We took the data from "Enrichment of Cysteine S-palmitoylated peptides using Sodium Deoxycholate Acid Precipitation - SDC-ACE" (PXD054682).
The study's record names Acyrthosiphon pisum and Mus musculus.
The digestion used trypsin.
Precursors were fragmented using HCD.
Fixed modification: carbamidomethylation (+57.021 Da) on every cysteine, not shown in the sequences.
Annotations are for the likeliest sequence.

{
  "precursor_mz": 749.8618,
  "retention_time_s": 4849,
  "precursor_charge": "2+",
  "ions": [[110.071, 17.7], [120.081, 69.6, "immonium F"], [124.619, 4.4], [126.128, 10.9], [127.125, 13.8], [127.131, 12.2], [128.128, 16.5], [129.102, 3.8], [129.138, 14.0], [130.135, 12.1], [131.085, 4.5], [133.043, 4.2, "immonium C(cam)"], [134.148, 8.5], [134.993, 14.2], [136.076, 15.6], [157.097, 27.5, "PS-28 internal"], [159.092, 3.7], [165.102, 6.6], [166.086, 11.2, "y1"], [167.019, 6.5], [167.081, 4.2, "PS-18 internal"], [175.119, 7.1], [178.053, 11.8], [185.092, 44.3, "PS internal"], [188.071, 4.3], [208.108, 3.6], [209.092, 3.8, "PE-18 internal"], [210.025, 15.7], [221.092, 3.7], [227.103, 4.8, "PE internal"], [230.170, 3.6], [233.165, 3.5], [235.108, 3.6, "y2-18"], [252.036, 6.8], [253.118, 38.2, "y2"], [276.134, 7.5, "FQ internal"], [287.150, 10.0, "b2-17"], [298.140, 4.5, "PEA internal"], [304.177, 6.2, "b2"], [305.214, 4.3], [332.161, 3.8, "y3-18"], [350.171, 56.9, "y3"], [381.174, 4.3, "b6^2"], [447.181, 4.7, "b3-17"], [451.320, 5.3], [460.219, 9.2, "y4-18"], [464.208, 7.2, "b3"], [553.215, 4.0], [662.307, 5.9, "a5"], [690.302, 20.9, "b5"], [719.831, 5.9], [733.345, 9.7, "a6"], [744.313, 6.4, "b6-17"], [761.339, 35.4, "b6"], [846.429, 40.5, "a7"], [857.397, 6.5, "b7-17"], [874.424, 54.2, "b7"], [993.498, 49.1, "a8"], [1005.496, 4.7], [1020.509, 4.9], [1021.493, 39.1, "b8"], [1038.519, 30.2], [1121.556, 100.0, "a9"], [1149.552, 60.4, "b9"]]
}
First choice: FRCPEALFQPSF, low / FRCPEAIFQPSF, low
These differ only by I and L, which have the same mass.
Neutral mass: 1497.709 Da